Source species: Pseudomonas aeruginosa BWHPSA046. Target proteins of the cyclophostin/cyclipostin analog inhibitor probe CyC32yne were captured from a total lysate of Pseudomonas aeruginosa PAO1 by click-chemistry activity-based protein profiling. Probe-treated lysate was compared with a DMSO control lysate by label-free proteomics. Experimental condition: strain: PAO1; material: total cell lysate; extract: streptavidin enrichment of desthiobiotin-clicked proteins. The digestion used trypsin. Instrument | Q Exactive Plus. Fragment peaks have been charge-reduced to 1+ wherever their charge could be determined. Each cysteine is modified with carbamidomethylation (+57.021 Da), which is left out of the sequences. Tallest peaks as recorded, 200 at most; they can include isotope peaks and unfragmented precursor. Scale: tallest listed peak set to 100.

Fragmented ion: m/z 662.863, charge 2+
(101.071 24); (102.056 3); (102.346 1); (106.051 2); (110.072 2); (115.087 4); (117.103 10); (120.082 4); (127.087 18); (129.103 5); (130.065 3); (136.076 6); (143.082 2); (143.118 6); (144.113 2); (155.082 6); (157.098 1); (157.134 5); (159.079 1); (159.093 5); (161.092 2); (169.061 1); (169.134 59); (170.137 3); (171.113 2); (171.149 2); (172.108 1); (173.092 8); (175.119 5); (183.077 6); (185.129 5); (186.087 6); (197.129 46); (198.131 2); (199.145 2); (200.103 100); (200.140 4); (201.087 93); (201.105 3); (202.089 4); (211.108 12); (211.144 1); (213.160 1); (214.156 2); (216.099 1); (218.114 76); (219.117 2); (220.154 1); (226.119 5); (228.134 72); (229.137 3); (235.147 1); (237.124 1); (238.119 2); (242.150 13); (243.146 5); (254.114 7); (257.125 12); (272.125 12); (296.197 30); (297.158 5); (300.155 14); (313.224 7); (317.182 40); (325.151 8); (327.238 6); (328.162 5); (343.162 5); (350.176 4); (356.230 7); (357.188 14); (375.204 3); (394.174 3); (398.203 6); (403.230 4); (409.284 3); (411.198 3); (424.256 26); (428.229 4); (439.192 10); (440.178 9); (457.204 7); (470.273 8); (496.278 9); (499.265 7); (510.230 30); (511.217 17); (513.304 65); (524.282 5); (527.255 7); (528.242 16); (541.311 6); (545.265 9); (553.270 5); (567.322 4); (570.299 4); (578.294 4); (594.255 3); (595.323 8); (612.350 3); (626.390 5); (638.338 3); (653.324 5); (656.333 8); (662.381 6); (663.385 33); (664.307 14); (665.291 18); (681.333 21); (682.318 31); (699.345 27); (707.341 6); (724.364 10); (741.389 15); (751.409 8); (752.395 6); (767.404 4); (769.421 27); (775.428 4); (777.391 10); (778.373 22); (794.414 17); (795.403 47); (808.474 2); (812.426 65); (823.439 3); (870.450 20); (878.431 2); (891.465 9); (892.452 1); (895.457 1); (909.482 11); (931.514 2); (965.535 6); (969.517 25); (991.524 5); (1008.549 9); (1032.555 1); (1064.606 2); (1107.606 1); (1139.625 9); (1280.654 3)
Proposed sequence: EAAANAK[Carbamyl]IPVVQA, 90%
PTMs: carbamylation on K7
Elemental formula: C57H97N17O19
Bond coverage: 10 of 12
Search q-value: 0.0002
Observed mass: 1323.711 Da
Order not fixed by the main ion series: E1-A2, Q12-A13
Annotated peaks: 200.103 = y2-18, 201.087 = b2, 218.114 = y2, 228.134 = int(VQ), 513.304 = y5, 812.426 = b8, 169.134 = int(PV-28), 795.403 = b8-17, 197.129 = int(PV), 317.182 = y3, 682.318 = b7-17, 296.197 = int(PVV), 510.230 = b6-18, 699.345 = b7, 424.256 = int(PVVQ), 101.071 = Q immonium, 681.333 = b7-18, 511.217 = b6-17, 794.414 = b8-18, 528.242 = b6, 300.155 = y3-17, 357.188 = int(NAK[Carbamyl]), 257.125 = int(AAN), 272.125 = b3, 909.482 = b9, 439.192 = b5-18, 440.178 = b5-17, 891.465 = b9-18, 496.278 = y5-17, 1008.549 = b10, 173.092 = a2, 470.273 = int(NAK[Carbamyl]I), 325.151 = b4-18, 457.204 = b5, 356.230 = int(AK[Carbamyl]I), 254.114 = b3-18, 186.087 = int(AN), 183.077 = b2-18, 965.535 = y9-17, 398.203 = b8-17^2+, 626.390 = y6, 243.146 = int(AK[Carbamyl]), 991.524 = b10-17, 328.162 = int(AAAN), 343.162 = b4, 350.176 = b7^2+, 428.229 = int(ANAK[Carbamyl]), 202.089 = b2 isotope, 115.087 = int(AA-28), 200.140 = int(VQ-28), 201.105 = y2-18 isotope, 170.137 = int(PV-28) isotope, 229.137 = int(VQ) isotope, 102.056 = a1, 409.284 = int(IPVV), 219.117 = y2 isotope, 199.145 = int(VV), 143.082 = int(AA), 171.149 = int(VV-28), 198.131 = int(PV) isotope, 892.452 = b9-17, 211.144 = int(IP)